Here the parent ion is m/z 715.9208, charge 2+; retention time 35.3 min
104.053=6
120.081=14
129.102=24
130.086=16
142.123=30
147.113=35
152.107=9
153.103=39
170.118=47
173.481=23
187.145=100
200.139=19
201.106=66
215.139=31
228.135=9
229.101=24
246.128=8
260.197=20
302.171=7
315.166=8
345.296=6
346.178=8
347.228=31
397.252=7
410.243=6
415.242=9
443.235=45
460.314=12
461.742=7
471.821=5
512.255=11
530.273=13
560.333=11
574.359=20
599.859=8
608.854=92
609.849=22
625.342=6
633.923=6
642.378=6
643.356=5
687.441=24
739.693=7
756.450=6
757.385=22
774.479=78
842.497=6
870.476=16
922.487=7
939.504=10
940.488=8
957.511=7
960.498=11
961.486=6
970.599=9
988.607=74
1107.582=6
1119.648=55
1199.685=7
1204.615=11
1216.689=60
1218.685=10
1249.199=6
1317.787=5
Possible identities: {"ITPMK[hydroxyisobutyryl]SLNLSLK": 0.90}
Matched intensity: 68%
Cleavages seen: 10 of 11
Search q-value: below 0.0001
Neutral mass: 1429.827 Da
Stretches of unproven order: I1-T2
Fragment annotation: 104.053 [imm M]; 129.102 [y1-H2O]; 130.086 [y1-NH3]; 147.113 [y1]; 187.145 [a2]; 200.139 [internal LN-CO]; 201.106 [internal PM-CO]; 215.139 [b2]; 228.135 [internal LN]; 229.101 [internal PM]; 260.197 [y2]; 302.171 [internal K[hydroxyisobutyryl]S]; 315.166 [internal SLN]; 346.178 [internal MK[hydroxyisobutyryl]]; 347.228 [y3]; 443.235 [b4]; 460.314 [y4]; 560.333 [y9^2]; 574.359 [y5]; 599.859 [y10-H2O^2]; 608.854 [y10^2]; 687.441 [y6]; 774.479 [y7]; 970.599 [y8-H2O]; 988.607 [y8]; 1119.648 [y9]; 1199.685 [y10-NH3]; 1216.689 [y10]

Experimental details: Biological source: Mus musculus. The protease here was trypsin. Measured on Q Exactive Plus (HCD).